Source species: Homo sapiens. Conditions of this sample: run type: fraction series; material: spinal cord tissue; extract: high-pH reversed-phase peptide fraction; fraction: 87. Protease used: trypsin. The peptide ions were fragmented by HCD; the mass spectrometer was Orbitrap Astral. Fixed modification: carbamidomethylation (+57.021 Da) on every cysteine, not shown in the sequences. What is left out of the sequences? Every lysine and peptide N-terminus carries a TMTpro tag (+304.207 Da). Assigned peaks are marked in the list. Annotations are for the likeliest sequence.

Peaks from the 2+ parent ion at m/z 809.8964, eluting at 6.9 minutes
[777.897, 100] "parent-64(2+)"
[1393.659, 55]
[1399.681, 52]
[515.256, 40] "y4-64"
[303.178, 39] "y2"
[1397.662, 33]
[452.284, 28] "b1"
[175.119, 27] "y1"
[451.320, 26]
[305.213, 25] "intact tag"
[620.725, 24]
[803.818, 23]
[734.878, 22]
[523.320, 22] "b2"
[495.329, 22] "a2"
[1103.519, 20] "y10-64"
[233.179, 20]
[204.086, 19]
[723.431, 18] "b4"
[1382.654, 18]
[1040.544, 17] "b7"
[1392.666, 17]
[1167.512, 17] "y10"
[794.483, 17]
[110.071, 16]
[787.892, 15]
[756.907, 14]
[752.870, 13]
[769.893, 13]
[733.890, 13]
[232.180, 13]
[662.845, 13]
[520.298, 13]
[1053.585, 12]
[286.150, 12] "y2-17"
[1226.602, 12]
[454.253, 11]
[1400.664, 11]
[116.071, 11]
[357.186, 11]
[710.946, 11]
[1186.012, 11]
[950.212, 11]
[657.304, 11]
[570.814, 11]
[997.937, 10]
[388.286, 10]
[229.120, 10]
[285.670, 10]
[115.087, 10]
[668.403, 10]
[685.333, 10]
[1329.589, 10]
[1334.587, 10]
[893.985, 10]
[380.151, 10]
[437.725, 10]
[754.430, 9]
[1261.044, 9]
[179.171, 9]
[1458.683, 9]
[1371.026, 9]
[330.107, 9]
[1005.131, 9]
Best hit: FALSAMDM[Oxidation]EQR
Assignment confidence: probable
Alternative assignments: FALSAM[Oxidation]DMEQR (outside chance)
The fragments leave the site open.
Molecular formula: C62[13C]7H112N16[15N]2O22S2
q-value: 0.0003
Precursor neutral mass: 1617.778 Da
Order not shown by the fragments: L3-S4, A5-D7, M8-E9